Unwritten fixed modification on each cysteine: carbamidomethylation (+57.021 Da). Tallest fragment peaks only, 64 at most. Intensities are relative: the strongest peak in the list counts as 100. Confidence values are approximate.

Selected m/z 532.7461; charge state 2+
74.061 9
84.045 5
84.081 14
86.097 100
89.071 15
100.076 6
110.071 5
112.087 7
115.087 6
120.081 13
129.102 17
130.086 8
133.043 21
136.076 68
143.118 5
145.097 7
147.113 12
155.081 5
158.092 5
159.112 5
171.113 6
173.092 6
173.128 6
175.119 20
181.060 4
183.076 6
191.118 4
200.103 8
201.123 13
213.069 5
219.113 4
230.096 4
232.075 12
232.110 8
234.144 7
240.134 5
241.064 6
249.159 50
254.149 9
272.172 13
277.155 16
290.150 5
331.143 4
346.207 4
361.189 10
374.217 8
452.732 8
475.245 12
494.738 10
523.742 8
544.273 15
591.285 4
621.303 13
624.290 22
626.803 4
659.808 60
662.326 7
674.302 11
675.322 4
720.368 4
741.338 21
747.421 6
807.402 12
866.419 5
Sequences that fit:
  CPSVCNLSK (99%)
Mass error: -1.3 ppm
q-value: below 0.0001
Measured neutral mass: 1063.478 Da
Residues whose order the peaks leave open: C5-L7
Identified fragments: 86.097 immonium L/I; 133.043 a1; 129.102 y1-H2O; 84.081 immonium K-NH3; 621.303 y5; 147.113 y1; 807.402 y7; 130.086 y1-NH3; 452.732 y8 2+; 523.742 parent-H2O 2+; 234.144 y2; 720.368 y6; 230.096 a2

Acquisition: The sample was sourced from Trichoplax sp. H2. Digestion of the proteins employed trypsin. Run on Q Exactive, fragmented with HCD.